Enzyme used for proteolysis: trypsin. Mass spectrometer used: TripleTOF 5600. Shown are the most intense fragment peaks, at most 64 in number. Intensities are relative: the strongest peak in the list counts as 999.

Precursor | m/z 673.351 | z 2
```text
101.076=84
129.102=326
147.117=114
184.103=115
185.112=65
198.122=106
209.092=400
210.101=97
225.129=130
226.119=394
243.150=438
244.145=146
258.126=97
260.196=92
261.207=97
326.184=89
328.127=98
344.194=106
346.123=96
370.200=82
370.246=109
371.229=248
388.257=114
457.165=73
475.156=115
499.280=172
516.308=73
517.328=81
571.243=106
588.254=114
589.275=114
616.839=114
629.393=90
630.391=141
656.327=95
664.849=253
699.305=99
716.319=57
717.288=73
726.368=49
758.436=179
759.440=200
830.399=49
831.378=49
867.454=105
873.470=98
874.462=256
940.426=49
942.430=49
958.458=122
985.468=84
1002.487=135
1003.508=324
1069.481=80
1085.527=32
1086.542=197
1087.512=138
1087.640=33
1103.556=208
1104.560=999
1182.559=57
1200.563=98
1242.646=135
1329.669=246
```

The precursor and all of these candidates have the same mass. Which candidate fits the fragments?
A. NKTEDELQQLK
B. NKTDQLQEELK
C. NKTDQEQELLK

Answer: A

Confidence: very high
Peak identities: 260.196 is y2; 388.257 is y3; 516.308 is y4; 629.393 is y5; 758.436 is y6; 873.470 is y7; 1103.556 is y9; 243.150 is b2; 344.194 is b3; 588.254 is b5; 830.399 is b7; 958.458 is b8; 129.102 is y1-H2O; 370.246 is y3-H2O; 371.229 is y3-NH3; 499.280 is y4-NH3; 985.468 is y8-NH3; 1085.527 is y9-H2O; 1086.542 is y9-NH3; 226.119 is b2-NH3; 326.184 is b3-H2O; 571.243 is b5-NH3; 699.305 is b6-H2O; 940.426 is b8-H2O; 1069.481 is b9-NH3; 1182.559 is b10-NH3; 664.849 is p-NH3²⁺; 346.123 is int. TED